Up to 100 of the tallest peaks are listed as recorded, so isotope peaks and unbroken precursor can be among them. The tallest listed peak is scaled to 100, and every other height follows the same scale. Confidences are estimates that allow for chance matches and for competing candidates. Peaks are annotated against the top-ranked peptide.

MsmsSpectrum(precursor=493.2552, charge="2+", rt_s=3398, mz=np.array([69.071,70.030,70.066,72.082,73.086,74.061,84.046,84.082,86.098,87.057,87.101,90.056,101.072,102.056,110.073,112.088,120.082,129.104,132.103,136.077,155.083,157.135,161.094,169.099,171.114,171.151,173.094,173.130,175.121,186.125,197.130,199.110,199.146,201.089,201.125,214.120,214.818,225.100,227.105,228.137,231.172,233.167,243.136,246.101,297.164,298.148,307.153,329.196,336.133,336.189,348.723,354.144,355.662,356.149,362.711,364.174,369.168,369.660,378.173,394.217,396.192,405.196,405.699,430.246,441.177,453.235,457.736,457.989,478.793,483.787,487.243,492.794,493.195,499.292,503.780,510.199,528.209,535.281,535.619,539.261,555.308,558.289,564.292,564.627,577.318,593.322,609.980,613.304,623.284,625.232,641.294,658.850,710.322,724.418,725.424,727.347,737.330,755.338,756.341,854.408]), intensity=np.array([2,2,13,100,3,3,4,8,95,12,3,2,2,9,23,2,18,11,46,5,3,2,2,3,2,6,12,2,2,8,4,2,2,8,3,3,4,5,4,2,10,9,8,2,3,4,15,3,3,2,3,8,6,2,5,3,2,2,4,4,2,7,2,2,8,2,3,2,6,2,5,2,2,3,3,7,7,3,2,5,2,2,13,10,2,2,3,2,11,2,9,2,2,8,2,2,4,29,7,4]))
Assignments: 132.103 y1 +L, 231.172 y2 +V, 354.144 b3 +SEH, 441.177 b4 +S, 528.209 b5 +S, 641.294 b6 +I, 755.338 b7 +N, 378.173 b7^2, 854.408 b8 +V, 336.133 b3-18, 510.199 b5-18, 623.284 b6-18, 737.330 b7-18, 369.168 b7-18^2, 369.660 b7-17^2, 613.304 a6, 727.347 a7, 173.130 internal-SI-28, 186.125 internal-NV-28, 201.125 internal-SI, 214.120 internal-NV, 225.100 internal-HS, 228.137 internal-IN, 72.082 imm V, 84.046 imm E-18, 86.098 imm L/I, 87.057 imm N, 102.056 imm E, 110.073 imm H, 73.086 imm V iso1, 87.101 imm L/I iso1, 756.341 b7 iso1
Leading candidate: SEHSSINVL
Reliability: secure, 99%
Molecular formula: C41H68N12O16 | Explained intensity: 60% | Bonds covered: 6 of 8 | Protein's organism: Homo sapiens | Order not fixed by the main ion series: S1-H3

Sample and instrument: This one is from Homo sapiens. Experimental condition: strain: HAP1; material: cultured cells; extract: HLA class I immunopeptides (W6/32 immunoprecipitation). Keep in mind that nobody digested this sample with a protease before measuring it. Instrument: Q Exactive HF (fragmentation by HCD).